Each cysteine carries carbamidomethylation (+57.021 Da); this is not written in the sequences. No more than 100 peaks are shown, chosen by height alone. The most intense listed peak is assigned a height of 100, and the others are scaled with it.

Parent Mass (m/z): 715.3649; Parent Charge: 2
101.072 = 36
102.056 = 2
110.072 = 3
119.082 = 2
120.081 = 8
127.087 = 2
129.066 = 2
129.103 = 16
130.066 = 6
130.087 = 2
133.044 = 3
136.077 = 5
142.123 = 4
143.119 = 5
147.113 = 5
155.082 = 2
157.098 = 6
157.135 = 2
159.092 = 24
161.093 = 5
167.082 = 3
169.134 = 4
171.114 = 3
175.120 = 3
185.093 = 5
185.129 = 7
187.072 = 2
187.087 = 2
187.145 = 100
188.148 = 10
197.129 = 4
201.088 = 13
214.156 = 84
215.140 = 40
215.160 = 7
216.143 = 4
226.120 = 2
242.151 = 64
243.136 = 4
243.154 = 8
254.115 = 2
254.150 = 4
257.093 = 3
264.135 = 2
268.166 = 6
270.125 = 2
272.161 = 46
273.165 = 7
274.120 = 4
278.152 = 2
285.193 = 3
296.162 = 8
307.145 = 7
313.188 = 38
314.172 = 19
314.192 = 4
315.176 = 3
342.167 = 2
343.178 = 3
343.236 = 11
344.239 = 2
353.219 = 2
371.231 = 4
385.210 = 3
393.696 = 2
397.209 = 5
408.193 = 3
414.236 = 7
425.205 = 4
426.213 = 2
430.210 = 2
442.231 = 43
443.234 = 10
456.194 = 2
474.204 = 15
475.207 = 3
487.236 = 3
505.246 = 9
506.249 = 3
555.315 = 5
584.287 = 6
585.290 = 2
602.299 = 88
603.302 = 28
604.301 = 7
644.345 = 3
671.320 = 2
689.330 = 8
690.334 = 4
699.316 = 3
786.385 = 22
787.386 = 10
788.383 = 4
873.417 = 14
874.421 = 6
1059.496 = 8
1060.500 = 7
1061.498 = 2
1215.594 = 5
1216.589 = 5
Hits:
1. TIGVWSPSPPTCK	confident
Modified residues: only the fixed ones | Chemical formula: C64H100N16O19S | Monoisotopic mass: 1428.7071 Da | Precursor mass error: +5.7 ppm | Explained intensity: 56% | Backbone bonds with an ion: 11 of 12 | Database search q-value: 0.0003 | Organism: Equus caballus | Neutral mass: 1428.715 Da | Order not shown by the fragments: T1-I2
Explained peaks: 129.103: y(1)-H2O, 130.087: y(1)-NH3, 133.044: imm. C(cam), 143.119: int IG-CO, 147.113: y(1), 157.098: int GV, 159.092: imm. W, 167.082: int SP-H2O, 171.114: int IG, 185.093: int SP, 187.145: a(2), 188.148: a(2) M+1, 197.129: b(2)-H2O, 215.140: b(2), 216.143: b(2) M+1, 254.150: b(3)-H2O, 272.161: b(3), 273.165: b(3) M+1, 274.120: int WS, 278.152: int PPT-H2O, 296.162: int PPT, 307.145: y(2), 343.178: int GVW, 343.236: a(4), 344.239: a(4) M+1, 353.219: b(4)-H2O, 371.231: b(4), 393.696: y(7)++, 408.193: y(3), 430.210: int GVWS, 456.194: int PPTC, 487.236: y(4)-H2O, 505.246: y(4), 506.249: y(4) M+1, 584.287: y(5)-H2O, 585.290: y(5)-H2O M+1, 602.299: y(5), 603.302: y(5) M+1, 604.301: y(5) M+2, 644.345: b(6), 671.320: y(6)-H2O, 689.330: y(6), 690.334: y(6) M+1, 786.385: y(7), 787.386: y(7) M+1, 788.383: y(7) M+2, 873.417: y(8), 874.421: y(8) M+1, 1059.496: y(9), 1060.500: y(9) M+1, 1061.498: y(9) M+2, 1215.594: y(11), 1216.589: y(11) M+1

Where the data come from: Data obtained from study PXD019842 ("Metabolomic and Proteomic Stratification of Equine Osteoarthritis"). Derived from Equus caballus. Experimental condition: material: synovial fluid; extract: native (no depletion). Proteolysis was carried out with trypsin. Acquisition instrument: Q Exactive.